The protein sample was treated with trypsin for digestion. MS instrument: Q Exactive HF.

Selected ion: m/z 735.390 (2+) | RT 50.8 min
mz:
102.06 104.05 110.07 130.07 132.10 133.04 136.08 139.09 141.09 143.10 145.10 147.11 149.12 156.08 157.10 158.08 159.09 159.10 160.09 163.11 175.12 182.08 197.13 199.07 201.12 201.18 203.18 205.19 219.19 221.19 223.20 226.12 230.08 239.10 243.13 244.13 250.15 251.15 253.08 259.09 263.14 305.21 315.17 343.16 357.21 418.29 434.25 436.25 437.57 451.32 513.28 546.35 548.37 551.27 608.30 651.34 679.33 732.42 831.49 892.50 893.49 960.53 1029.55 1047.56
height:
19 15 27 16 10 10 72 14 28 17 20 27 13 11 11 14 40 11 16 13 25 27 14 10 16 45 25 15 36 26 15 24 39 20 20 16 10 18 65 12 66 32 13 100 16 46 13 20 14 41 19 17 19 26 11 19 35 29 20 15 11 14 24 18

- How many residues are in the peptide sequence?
  Number of residues: 11.

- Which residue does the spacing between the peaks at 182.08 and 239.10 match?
  Measured gap 57.02 versus residue mass 57.02: a match to glycine (G).

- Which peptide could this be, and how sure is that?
  [iTRAQ8plex]-IQEGVESLAGY - 0.99

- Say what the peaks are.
  182.08 y1+
239.10 y2+
418.29 b1+
546.35 b2+
732.42 b4+
831.49 b5+
960.53 b6+
1047.56 b7+
1029.55 b7-H2O+
102.06 immonium E
136.08 immonium Y